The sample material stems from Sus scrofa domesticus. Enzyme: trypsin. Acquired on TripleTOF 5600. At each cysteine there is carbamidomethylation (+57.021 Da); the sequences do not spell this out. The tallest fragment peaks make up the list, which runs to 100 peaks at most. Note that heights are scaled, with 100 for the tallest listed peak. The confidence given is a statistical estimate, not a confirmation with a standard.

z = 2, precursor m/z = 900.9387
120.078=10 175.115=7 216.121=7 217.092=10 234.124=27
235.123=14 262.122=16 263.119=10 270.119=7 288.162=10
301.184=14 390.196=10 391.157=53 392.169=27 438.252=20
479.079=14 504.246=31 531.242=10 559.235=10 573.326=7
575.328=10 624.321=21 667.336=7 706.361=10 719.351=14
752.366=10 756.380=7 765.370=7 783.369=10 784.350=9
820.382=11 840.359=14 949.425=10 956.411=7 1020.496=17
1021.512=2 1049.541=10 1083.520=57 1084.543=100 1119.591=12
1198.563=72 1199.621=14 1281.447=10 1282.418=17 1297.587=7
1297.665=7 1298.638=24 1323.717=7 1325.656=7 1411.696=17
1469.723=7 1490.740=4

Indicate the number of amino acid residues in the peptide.
Residue count: 15.

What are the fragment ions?
301.184 is y(3) | 438.252 is y(4) | 624.321 is y(5) | 1083.520 is y(9) | 1198.563 is y(10) | 262.122 is b(2) | 391.157 is b(3) | 504.246 is b(4) | 234.124 is a(2) | 120.078 is F immonium

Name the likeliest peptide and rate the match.
NFELVDPSFQWHGPK
Estimated confidence: 0.99
Other candidates: none close